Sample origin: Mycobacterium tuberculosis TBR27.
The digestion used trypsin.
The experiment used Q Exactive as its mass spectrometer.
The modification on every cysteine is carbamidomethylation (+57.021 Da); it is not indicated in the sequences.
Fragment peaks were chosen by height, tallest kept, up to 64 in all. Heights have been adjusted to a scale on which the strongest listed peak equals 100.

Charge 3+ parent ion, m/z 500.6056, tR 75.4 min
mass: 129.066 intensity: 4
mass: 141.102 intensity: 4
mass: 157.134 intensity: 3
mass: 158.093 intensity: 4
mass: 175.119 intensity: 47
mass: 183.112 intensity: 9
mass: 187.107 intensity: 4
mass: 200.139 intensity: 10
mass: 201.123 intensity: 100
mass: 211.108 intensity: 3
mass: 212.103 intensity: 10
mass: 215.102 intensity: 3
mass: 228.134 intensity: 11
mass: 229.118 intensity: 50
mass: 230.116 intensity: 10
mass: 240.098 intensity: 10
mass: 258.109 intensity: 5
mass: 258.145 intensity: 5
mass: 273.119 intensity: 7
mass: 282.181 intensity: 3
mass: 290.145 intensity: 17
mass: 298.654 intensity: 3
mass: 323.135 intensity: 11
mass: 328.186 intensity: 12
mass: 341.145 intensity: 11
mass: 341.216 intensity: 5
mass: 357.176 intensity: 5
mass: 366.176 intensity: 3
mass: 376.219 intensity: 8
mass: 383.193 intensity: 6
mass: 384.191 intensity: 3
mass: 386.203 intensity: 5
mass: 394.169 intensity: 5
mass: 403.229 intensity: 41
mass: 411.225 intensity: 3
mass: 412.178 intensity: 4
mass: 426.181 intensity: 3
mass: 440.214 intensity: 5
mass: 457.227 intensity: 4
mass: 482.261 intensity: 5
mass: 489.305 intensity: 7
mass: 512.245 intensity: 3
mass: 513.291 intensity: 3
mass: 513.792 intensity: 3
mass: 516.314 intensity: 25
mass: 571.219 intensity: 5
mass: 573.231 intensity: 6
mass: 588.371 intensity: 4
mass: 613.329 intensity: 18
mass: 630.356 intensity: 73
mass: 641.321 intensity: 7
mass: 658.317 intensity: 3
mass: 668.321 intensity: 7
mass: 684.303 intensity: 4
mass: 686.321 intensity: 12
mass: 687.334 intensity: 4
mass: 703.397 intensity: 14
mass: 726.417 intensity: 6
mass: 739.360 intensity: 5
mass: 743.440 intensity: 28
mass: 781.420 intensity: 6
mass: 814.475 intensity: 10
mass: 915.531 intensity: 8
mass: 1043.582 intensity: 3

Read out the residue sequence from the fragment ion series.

From precursor m/z 500.6056 and charge 3+, the neutral mass comes to 1498.795 Da.

In the y series, reading runs from the C-terminus and begins at water plus a proton (19.018):
y1 175.119: +156.101 = R
y2 290.145: +115.026 = D
y3 403.229: +113.084 = L/I
y4 516.314: +113.085 = L/I
y5 630.356: +114.042 = N
y6 743.440: +113.084 = L/I
y7 814.475: +71.035 = A
y8 915.531: +101.056 = T
y9 1043.582: +128.051 = Q
Difference between MH+ and the last y ion: 456.22 = an unresolved gap

b-ion series, N-terminus onward, starting at 1.007 (a proton):
b2 229.118: +228.111 = a gap consistent with D + L/I, or E + V, or M + P
b3 328.186: +99.068 = V
b4 457.227: +129.041 = E

These singly charged ions give only part of the sequence: [228.111 Da]VEQTALNLLDR. Leu and Ile weigh the same, so both are written L.

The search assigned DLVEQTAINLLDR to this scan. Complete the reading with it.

DL accounts for the 228.111 gap (calc. 228.111).
Total: 1498.799 Da calculated, 1498.795 Da from the precursor.

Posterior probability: 99%
Labelled peaks:
a2 201.12
y5 630.36
b2 229.12
y1 175.12
y3 403.23
y6 743.44
y4 516.31
y5-NH3 613.33
y2 290.15
b3 328.19
internal IN 228.13
internal EQ-H2O 240.10
y7 814.48
internal IN-CO 200.14
internal QT-H2O 212.10
internal QT 230.12
y8 915.53
b6-H2O 668.32
y2-NH3 273.12
y6-NH3 726.42
y3-NH3 386.20
internal VEQ 357.18
internal INL 341.22
b7-H2O 739.36
internal EQ 258.11
b4 457.23
y1-NH3 158.09
b2-H2O 211.11
y9-H2O++ iso1 513.79
y9-H2O++ 513.29
y9 1043.58